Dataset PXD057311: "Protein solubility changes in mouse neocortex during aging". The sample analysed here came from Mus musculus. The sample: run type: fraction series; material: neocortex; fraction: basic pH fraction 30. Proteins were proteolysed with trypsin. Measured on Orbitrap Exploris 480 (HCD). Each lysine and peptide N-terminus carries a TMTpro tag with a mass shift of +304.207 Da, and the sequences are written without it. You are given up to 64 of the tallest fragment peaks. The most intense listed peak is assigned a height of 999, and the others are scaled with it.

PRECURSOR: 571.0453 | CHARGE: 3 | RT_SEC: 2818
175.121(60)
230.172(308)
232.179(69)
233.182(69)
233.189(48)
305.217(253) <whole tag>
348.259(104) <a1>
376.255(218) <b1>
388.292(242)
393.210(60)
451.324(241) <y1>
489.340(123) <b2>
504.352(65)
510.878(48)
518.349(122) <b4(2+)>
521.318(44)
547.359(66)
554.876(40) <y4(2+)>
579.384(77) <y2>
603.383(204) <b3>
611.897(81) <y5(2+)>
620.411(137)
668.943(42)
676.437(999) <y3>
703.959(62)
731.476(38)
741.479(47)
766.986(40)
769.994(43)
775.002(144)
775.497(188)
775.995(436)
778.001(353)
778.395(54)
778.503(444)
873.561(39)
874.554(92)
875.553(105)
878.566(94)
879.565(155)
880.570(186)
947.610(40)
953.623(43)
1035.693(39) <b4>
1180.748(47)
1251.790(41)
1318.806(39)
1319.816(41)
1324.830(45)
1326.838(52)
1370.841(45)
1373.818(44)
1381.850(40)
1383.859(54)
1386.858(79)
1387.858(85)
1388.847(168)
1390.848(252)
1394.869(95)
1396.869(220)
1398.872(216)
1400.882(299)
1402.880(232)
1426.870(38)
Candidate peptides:
#1 ALNKPQK (0.99)
Modifications: only the fixed ones
Elemental formula: C59[13C]21H138N14[15N]6O19
Theoretical neutral mass: 1710.0974 Da
Mass error: +9.7 ppm
Explained intensity: 29%
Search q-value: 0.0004
Source protein: Hdc homolog, cell cycle regulator (Heca, Q3V1N5)
Position in protein: 228-234